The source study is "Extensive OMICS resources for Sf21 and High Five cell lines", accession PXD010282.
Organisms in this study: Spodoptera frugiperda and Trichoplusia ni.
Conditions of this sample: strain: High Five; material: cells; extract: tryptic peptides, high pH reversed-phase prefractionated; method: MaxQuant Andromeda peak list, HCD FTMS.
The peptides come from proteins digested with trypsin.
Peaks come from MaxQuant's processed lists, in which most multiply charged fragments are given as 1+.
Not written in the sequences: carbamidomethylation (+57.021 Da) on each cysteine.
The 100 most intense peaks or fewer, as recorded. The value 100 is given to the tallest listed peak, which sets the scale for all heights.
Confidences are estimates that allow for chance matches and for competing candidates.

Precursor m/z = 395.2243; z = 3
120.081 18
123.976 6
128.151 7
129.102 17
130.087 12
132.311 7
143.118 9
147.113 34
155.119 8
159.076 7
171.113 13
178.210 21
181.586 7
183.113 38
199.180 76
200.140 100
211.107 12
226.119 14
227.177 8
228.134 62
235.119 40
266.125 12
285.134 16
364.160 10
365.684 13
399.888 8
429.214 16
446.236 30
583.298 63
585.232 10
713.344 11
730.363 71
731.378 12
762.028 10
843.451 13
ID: LLNIFHQGNK (0.99)
PTMs: none | Matched intensity: 70% | Backbone bonds with an ion: 6 of 9 | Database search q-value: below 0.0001 | Source protein: Cartilage-associated protein-like (LOC113496507, A0A7E5VTT1) | Neutral mass: 1182.651 Da | Order not fixed by the main ion series: Q7-N9
Ions assigned: immonium F 120.081 | y1-H2O 129.102 | y1-NH3 130.087 | y1 147.113 | a2 199.180 | int(LN-CO) 200.140 | b2 227.177 | int(LN) 228.134 | int(HQ) 266.125 | int(FH) 285.134 | y6^2 365.684 | y4-NH3 429.214 | y4 446.236 | y5 583.298 | y6-NH3 713.344 | y6 730.363 | y7 843.451